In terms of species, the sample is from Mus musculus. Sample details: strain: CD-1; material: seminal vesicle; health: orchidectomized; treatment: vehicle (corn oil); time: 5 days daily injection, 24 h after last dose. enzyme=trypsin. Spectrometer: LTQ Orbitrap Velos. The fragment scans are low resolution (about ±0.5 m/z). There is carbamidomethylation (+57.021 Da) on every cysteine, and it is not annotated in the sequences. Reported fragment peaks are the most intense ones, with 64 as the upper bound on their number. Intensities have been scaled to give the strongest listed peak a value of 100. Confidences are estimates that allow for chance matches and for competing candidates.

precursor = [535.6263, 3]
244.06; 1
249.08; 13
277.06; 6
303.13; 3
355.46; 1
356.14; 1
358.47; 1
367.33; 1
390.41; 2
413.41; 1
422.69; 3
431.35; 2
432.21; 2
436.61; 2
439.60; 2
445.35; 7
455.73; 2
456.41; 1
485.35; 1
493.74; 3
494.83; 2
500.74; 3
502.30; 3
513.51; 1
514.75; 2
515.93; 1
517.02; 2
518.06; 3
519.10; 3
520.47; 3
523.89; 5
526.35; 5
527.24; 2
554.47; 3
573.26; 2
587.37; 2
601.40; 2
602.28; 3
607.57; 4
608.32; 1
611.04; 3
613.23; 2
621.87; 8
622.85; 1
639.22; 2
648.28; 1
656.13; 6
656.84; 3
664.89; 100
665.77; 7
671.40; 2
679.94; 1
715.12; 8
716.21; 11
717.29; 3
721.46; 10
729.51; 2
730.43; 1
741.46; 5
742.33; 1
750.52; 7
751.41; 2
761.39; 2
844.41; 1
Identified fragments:
249.08  a2
277.06  b2
303.13  y3
422.69  y8(2+)
445.35  b7(2+)
602.28  y6
664.89  y12(2+)
716.21  y7
717.29  y7 isotope
761.39  b6
Candidates, best first:
1. YINKEIQNAVQ[+0.9840]GVK [0.50]
2. YINKEIQN[+0.9840]AVQGVK [0.45]
Same sequence; the site is what is uncertain.
From protein: Clusterin (Clu, Q06890) | Species: Mus musculus | Observed mass: 1603.857 Da